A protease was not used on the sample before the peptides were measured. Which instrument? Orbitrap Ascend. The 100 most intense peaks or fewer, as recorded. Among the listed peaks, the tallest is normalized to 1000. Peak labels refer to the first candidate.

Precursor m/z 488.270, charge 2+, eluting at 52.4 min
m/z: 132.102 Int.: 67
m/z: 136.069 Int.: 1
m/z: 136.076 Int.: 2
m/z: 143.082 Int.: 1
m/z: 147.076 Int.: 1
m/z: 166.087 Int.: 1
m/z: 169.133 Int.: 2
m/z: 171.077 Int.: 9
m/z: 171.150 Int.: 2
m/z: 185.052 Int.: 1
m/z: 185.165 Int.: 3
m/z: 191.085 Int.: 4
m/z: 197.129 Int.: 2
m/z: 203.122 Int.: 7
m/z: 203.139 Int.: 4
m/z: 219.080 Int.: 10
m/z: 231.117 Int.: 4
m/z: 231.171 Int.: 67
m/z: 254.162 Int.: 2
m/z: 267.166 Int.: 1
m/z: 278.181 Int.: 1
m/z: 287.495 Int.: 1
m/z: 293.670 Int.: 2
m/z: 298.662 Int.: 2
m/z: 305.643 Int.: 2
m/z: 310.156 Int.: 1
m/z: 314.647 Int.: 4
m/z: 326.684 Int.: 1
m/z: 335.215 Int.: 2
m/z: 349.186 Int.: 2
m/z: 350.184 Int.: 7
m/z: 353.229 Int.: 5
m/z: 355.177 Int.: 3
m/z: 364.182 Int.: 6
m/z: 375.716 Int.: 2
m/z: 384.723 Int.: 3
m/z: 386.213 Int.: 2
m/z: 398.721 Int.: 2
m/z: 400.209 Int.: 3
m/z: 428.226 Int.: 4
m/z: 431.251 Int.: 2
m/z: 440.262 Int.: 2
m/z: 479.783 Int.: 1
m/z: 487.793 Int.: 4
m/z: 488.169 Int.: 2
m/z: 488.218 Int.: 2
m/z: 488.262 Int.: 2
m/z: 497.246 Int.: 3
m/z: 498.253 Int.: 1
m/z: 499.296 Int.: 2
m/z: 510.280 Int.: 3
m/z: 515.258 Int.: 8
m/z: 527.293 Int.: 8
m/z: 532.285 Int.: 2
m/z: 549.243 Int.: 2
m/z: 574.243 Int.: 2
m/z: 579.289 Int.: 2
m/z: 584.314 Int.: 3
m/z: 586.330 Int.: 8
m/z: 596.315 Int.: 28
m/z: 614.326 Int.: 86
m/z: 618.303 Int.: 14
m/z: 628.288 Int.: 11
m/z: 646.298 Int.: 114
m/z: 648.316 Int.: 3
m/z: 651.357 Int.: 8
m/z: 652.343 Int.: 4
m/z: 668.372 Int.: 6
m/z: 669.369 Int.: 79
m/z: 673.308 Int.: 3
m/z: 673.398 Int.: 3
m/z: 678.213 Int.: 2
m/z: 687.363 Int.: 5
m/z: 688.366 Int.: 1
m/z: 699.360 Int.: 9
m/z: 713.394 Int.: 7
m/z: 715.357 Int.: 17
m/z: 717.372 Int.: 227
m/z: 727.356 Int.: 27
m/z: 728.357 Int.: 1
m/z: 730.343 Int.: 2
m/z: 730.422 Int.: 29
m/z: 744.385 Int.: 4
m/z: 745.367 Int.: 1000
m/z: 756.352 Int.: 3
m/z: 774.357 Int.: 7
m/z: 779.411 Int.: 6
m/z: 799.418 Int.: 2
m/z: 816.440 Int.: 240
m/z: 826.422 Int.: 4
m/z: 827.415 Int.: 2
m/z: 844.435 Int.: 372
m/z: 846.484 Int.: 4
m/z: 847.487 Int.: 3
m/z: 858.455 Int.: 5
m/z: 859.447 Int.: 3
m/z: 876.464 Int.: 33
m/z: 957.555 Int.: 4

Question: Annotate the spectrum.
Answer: 132.102 [y1], 231.171 [y2], 779.411 [y7], 876.464 [y8], 197.129 [b2], 353.229 [b3], 440.262 [b4], 527.293 [b5], 614.326 [b6], 745.367 [b7], 844.435 [b8], 858.455 [y8-H2O], 596.315 [b6-H2O], 298.662 [b6-H2O++], 727.356 [b7-H2O], 364.182 [b7-H2O++], 826.422 [b8-H2O], 827.415 [b8-NH3], 169.133 [a2], 499.296 [a5], 586.330 [a6], 717.372 [a7], 816.440 [a8], 191.085 [SM-CO internal], 203.122 [MV-CO internal], 219.080 [SM internal], 231.117 [MV internal], 254.162 [PR internal], 428.226 [PRSS internal], 515.258 [PRSSS internal], 646.298 [PRSSSM internal], 728.357 [b7-H2O 13C]

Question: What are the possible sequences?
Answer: VPRSSSMVL
Confidence in the match: very strong
Not ruled out: -
Probably mixed in: DMGNRVTAL, 2+, precursor 488.75. Ions: 203.139 [y2], 574.243 [b5], 673.308 [b6], 673.398 [y6], 730.422 [y7], 774.357 [b7]